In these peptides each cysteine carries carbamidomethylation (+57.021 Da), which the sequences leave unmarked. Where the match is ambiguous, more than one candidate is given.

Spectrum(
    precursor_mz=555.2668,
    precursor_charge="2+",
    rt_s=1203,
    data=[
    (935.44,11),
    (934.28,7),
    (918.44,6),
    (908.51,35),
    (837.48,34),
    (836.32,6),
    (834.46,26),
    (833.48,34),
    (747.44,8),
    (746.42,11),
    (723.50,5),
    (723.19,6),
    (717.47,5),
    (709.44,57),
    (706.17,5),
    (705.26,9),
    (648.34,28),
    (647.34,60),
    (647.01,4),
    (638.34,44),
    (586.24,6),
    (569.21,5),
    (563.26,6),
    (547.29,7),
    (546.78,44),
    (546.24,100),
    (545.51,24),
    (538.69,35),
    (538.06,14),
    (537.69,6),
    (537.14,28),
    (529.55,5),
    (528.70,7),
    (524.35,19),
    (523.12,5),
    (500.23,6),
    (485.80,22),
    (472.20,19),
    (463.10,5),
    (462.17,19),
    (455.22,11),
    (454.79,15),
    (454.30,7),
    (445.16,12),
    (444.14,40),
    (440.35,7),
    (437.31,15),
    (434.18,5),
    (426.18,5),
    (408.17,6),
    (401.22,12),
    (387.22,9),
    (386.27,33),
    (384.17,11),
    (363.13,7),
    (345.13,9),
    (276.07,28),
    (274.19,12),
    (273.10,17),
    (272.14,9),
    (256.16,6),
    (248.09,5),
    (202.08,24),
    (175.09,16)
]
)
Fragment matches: 175.09 is y1, 274.19 is y2, 437.31 is y3, 524.35 is y4, 638.34 is y5, 709.44 is y6, 837.48 is y7, 908.51 is y8, 454.79 is y8++, 202.08 is b2, 273.10 is b3, 401.22 is b4, 472.20 is b5, 586.24 is b6, 836.32 is b8, 935.44 is b9, 384.17 is b4-NH3, 454.30 is b5-H2O, 455.22 is b5-NH3, 569.21 is b6-NH3, 918.44 is b9-NH3, 546.24 is prec-H2O++
Potential peptides:
* SNAQANSYVR (confidence 0.99)
Modifications: none | Molecular formula: C45H72N16O17 | Calculated mass: 1108.5261 Da | Mass error: -6.4 ppm | Protein: CSC1/OSCA1-like cytosolic domain-containing protein (AB1Y20_003028, A0AB34JCF5) | Order not shown by the fragments: S1-N2

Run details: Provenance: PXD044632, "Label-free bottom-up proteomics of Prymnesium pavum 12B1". Sampled organism(s): Prymnesium parvum. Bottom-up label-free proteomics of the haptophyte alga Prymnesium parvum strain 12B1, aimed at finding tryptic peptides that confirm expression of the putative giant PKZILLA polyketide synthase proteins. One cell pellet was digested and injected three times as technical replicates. Conditions of this sample: strain: 12B1; material: lyophilized cell pellet; extract: tryptic peptides (urea/SDS lysate). Digest: trypsin. The fragmentation method was CID, and the measurements were made on Orbitrap Fusion. The fragment scans are low resolution (about ±0.5 m/z).